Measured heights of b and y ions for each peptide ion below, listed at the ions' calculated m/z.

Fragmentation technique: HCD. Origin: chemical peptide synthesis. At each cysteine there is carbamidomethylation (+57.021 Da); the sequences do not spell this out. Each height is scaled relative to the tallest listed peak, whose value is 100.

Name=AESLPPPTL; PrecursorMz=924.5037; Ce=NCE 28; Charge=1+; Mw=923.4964
# MZ;intensity;Annotation
524.308;100;y5
427.255;17;y4
330.202;5;y3
498.256;2;b5
288.119;2;b3
595.309;1;b6
637.392;1;y6
201.087;1;b2
401.203;1;b4
793.409;1;b8
233.150;1;y2
692.361;1;b7

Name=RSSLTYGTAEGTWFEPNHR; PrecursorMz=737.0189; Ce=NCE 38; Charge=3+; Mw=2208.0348
# MZ;intensity;Annotation
523.274;100;y4
175.119;79;y1
799.385;59;y6
985.464;36;y7
652.316;34;y5
545.304;28;b5
765.389;26;b7
866.437;26;b8
1066.516;21;b10
708.367;10;b6
1123.538;10;b11
1143.533;10;y9
937.474;9;b9
433.722;8;b8^2
1086.512;8;y8
426.221;7;y3

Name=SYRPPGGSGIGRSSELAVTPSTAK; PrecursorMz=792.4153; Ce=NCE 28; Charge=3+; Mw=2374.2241
# MZ;intensity;Annotation
936.982;100;b19^2
886.458;48;b18^2
985.021;46;y21^2
985.508;39;b20^2
503.282;39;y5
1115.067;37;b23^2
407.204;32;b3
836.924;28;b17^2
147.113;22;y1
744.863;19;b15^2
1079.548;17;b22^2
604.330;17;y6
1029.511;17;b11
1029.024;16;b21^2
218.150;13;y2
801.405;11;b16^2
593.310;9;b12^2
319.198;9;y3

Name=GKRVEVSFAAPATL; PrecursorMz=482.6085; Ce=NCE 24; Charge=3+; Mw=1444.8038
# MZ;intensity;Annotation
523.293;100;b10^2
607.338;99;b12^2
132.102;72;y1
233.150;50;y2
657.862;50;b13^2
1045.579;41;b10
571.819;40;b11^2
487.775;22;b9^2
974.542;11;b9
401.239;9;y4
452.256;9;b8^2
378.722;7;b7^2
669.404;6;b6
335.206;5;b6^2
570.336;4;b5
186.124;3;b2
756.436;2;b7

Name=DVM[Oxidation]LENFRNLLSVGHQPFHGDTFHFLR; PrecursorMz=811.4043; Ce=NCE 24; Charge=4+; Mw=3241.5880
# MZ;intensity;Annotation
941.461;100;y16^2
961.160;70;y24^3
1010.172;66;y25^3
848.411;60;y14^2
923.465;55;y23^3
802.909;49;b14^2
362.138;43;b3
687.341;35;y11^2
880.451;33;y22^3
624.806;30;b10^2
998.003;30;y17^2
819.900;26;y13^2
215.103;23;b2
751.370;22;y12^2
897.945;21;y15^2
842.436;20;y21^3
992.495;20;y8
568.264;18;b9^2
1057.528;17;b18^2
681.348;17;b11^2
1111.566;16;y19^2
808.390;14;b21^3
175.119;13;y1
774.398;13;b13^2
1373.675;13;y11
565.281;12;y9^2
627.976;12;y16^3
496.751;11;y8^2
475.222;10;b4
1023.499;10;b26^3
1248.604;10;b10
546.936;10;y13^3
719.399;10;y5
724.864;10;b12^2
935.467;10;b16^2
935.473;10;y7
1135.520;8;b9
871.438;8;b15^2
665.671;7;y17^3
565.943;7;y14^3
751.041;7;b19^3
1021.477;7;b8
741.380;6;y19^3
435.271;6;y3

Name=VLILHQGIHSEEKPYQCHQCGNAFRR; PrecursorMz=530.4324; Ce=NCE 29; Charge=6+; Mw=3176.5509
# MZ;intensity;Annotation
213.160;100;b2
565.253;69;y13^3
847.375;45;y13^2
722.990;43;y17^3
504.743;37;y8^2
573.273;32;y9^2
717.317;26;y11^2
653.288;23;y10^2
440.714;17;y7^2
825.378;16;y20^3
326.244;15;b3
175.119;15;y1
607.951;13;y14^3
650.965;13;y15^3
360.699;9;y6^2
768.676;8;y18^3
532.902;8;y12^3
382.518;6;y9^3
798.849;5;y12^2
478.547;4;y11^3
275.166;3;y4^2

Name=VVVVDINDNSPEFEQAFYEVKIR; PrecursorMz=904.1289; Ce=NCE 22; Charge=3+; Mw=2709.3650
# MZ;intensity;Annotation
1157.553;100;y19^2
1043.497;79;y17^2
1207.087;76;y20^2
298.213;61;b3
199.144;59;b2
1256.621;52;y21^2
1100.039;32;y18^2
397.281;23;b4
986.476;21;y16^2
512.308;19;b5
928.963;19;y15^2
625.392;17;b6
828.425;14;y13^2
871.941;10;y14^2
854.462;4;b8
1055.537;3;b10
404.240;2;y6^2
644.409;2;y5
739.435;2;b7
175.119;2;y1
416.298;2;y3

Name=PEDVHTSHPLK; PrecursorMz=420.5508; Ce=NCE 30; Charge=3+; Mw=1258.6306
# MZ;intensity;Annotation
147.113;100;y1
357.250;67;y3
452.201;40;b8^2
342.130;37;b3
682.388;33;y6
410.227;31;y7^2
227.103;15;b2
581.796;13;y10^2
441.198;13;b4
500.728;12;b9^2
260.197;12;y2
289.632;10;b5^2
340.156;9;b6^2
581.341;9;y5

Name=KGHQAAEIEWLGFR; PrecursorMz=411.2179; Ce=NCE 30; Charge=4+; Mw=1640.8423
# MZ;intensity;Annotation
379.209;100;y3
492.293;35;y4
722.358;25;b7
361.683;25;b7^2
418.225;20;b8^2
482.746;20;b9^2
964.485;18;b9
175.119;13;y1
678.372;12;y5
835.442;9;b8
575.786;6;b10^2
322.187;5;y2
297.161;4;b6^2
246.650;4;y4^2
593.315;3;b6
323.183;3;b3
522.278;2;b5
261.643;2;b5^2
451.241;2;b4
339.690;1;y5^2
226.124;1;b4^2
190.108;1;y3^2

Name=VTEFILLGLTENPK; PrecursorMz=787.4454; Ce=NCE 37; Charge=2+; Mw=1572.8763
# MZ;intensity;Annotation
758.404;100;y7
244.166;93;y2
871.488;54;y8
147.113;53;y1
201.123;52;b2
984.572;45;y9
358.208;43;y3
330.166;40;b3
588.299;38;y5
1097.656;30;y10
477.234;22;b4
487.251;21;y4
590.318;18;b5

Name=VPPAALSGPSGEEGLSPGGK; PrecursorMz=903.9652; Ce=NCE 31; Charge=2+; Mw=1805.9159
# MZ;intensity;Annotation
805.905;100;y18^2
358.208;77;y4
1258.591;56;y14
1171.559;46;y13
1114.537;36;y12
445.241;34;y5
197.128;28;b2
1371.675;19;y15
1610.802;18;y18
436.255;16;b5
615.346;14;y7
1442.712;11;y16
549.340;11;b6
930.453;10;y10
744.389;10;y8
365.218;9;b4
636.372;8;b7
261.156;7;y3
204.134;6;y2
1513.749;5;y17
147.113;5;y1
1017.485;4;y11
294.181;4;b3
693.393;4;b8
873.431;4;y9
721.860;4;y16^2
686.341;4;y15^2
557.772;3;y12^2
629.799;3;y14^2
586.283;3;y13^2
854.431;3;y19^2
1449.722;2;b16
558.325;2;y6

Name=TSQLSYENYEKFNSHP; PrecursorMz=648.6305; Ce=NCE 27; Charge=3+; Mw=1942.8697
# MZ;intensity;Annotation
757.831;100;y12^2
814.373;71;y13^2
878.402;31;y14^2
714.315;25;y11^2
189.087;20;b2
632.783;18;y10^2
317.146;15;b3
116.071;10;y1
430.230;9;b4
568.262;8;y9^2
921.918;8;y15^2
601.273;6;y5
729.368;5;y6
858.410;4;y7
1021.474;3;y8
454.204;3;y4
511.241;3;y8^2
1135.517;3;y9
253.130;2;y2
340.162;2;y3
1264.559;2;y10
517.262;2;b5
429.709;1;y7^2
365.188;1;y6^2

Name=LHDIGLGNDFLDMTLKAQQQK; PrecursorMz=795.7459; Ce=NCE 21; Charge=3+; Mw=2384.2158
# MZ;intensity;Annotation
1068.044;100;y19^2
251.150;68;b2
953.988;58;y17^2
868.935;40;y15^2
1010.530;31;y18^2
366.177;30;b3
479.261;25;b4
649.367;22;b6
925.477;15;y16^2
1056.033;9;b19^2
935.458;7;b9
536.283;7;b5
538.300;6;y9^2
828.409;6;b15^2
147.113;5;y1
892.456;5;b16^2
706.388;5;b7
602.326;5;y5
595.814;5;y10^2

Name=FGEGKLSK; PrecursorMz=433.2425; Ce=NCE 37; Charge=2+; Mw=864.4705
# MZ;intensity;Annotation
718.409;100;y7
532.345;51;y5
205.097;44;b2
347.229;41;y3
234.145;41;y2
147.113;41;y1
661.388;22;y6
359.708;13;y7^2
475.324;11;y4
632.340;7;b6